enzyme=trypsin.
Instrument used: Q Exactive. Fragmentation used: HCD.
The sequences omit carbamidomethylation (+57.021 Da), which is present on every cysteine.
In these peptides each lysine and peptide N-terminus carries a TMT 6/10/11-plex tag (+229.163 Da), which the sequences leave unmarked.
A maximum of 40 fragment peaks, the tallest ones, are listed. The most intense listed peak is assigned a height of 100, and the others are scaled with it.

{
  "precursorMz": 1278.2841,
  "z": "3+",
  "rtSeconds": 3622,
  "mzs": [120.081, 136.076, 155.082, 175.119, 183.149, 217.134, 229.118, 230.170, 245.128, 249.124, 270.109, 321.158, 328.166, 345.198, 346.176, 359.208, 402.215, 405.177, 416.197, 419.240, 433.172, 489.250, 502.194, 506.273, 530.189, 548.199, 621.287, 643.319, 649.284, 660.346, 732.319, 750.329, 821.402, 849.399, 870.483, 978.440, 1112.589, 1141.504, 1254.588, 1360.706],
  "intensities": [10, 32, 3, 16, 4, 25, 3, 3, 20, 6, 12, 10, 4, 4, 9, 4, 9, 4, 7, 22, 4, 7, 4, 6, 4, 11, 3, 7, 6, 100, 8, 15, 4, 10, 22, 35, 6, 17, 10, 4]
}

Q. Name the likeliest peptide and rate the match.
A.
  DGSCTVEYIPFTPGDYDVNITFGGQPIPGSPFR (0.99)

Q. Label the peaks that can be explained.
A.
y1	175.119
y3	419.240
y4	506.273
y6	660.346
y8	870.483
y11	1112.589
y13	1360.706
b1	345.198
b2	402.215
b3	489.250
b4	649.284
b5	750.329
b6	849.399
b7	978.440
b8	1141.504
b9	1254.588
y4-17^2	245.128
y6-17	643.319
b5-18	732.319
a4	621.287
a6	821.402
internal PG	155.082
internal VE	229.118
internal FT	249.124
internal PGD	270.109
internal PFT-18	328.166
internal PFT	346.176
internal PGDY	433.172
internal PGDYD	548.199
immonium F	120.081
immonium Y	136.076
intact tag	230.170

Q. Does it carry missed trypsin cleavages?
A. Missed sites: 0.